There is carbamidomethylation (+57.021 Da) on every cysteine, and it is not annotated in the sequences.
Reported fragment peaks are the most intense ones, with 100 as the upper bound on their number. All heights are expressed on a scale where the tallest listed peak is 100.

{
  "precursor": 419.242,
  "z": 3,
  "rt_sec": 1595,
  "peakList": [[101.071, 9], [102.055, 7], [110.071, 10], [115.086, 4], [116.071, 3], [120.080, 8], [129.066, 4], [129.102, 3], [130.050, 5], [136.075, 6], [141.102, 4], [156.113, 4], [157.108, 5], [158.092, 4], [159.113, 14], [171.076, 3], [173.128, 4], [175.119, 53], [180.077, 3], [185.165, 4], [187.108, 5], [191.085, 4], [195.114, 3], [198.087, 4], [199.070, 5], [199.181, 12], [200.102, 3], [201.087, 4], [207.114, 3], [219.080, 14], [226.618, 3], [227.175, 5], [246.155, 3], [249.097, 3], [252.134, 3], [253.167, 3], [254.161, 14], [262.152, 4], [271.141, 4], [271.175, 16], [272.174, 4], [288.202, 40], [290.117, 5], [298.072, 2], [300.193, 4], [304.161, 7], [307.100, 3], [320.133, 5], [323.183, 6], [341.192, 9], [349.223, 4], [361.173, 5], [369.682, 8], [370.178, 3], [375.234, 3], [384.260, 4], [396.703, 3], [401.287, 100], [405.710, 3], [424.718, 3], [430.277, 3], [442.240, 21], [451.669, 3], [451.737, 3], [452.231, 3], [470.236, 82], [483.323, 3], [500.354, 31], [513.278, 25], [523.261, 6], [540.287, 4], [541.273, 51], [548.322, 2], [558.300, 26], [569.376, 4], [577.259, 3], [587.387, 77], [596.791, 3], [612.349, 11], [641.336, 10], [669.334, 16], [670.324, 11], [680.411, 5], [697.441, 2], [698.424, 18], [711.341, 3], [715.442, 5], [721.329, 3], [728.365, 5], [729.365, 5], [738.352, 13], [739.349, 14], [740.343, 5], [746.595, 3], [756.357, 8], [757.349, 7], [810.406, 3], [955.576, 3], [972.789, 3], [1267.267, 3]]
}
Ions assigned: 175.12 y1+ +R | 288.20 y2+ +L | 401.29 y3+ +I | 500.35 y4+ +V | 587.39 y5+ +S | 715.44 y6+ +Q | 254.16 b2+ +RP | 341.19 b3+ +S | 470.24 b4+ +E | 541.27 b5+ +A | 271.14 b5++ | 669.33 b6+ +Q | 756.36 b7+ +S | 157.11 y1-H2O+ | 158.09 y1-NH3+ | 271.18 y2-NH3+ | 384.26 y3-NH3+ | 569.38 y5-H2O+ | 697.44 y6-H2O+ | 698.42 y6-NH3+ | 349.22 y6-H2O++ | 323.18 b3-H2O+ | 226.62 b4-H2O++ | 523.26 b5-H2O+ | 738.35 b7-H2O+ | 369.68 b7-H2O++ | 442.24 a4+ | 513.28 a5+ | 641.34 a6+ | 728.37 a7+ | 159.11 int(SV-CO) | 187.11 int(SV) | 199.18 int(IL-CO) | 200.10 int(AQ) | 201.09 int(EA) | 227.18 int(IL) | 300.19 int(SVI) | 101.07 Q immonium | 102.06 E immonium
Possible sequences:
1) RPSEAQSVILR (0.99)
Mods: none | Chemical formula: C53H94N18O17 | Bonds covered: 9 of 10 | Residues the ladder does not order: R1-P2

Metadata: Precursors were fragmented using HCD. These are synthetic peptides, not a digest.